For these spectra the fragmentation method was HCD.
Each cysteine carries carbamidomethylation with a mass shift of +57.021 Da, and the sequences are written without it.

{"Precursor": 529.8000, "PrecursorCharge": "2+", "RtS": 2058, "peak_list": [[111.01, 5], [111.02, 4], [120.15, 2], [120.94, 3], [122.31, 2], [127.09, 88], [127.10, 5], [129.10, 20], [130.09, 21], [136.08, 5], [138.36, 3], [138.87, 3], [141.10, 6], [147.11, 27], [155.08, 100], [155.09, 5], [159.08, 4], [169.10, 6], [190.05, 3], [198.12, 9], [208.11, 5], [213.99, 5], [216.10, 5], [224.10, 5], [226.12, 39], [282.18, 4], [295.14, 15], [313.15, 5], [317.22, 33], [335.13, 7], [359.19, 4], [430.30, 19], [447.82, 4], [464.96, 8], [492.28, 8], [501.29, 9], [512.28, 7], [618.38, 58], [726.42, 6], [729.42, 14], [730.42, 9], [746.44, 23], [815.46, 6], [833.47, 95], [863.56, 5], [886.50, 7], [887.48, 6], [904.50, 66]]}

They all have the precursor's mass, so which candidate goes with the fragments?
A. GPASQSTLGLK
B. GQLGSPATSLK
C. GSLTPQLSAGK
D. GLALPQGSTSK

Final answer: A, GPASQSTLGLK. Matched b and y fragment ions: 11 for A, 2 for B, 3 for C and 2 for D.

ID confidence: 90%
Annotated peaks:
y_1	147.11
y_3	317.22
y_4	430.30
y_6	618.38
y_7	746.44
y_8	833.47
y_9	904.50
y_10^2	501.29
b_2	155.08
b_3	226.12
b_4	313.15
y_1-H2O	129.10
y_1-NH3	130.09
y_8-H2O	815.46
y_9-H2O	886.50
y_9-NH3	887.48
y_10-H2O^2	492.28
b_3-H2O	208.11
b_4-H2O	295.14
a_2	127.09
a_3	198.12
internal PA-CO	141.10
internal AS	159.08
internal PA	169.10
internal SQ	216.10
internal STLG	359.19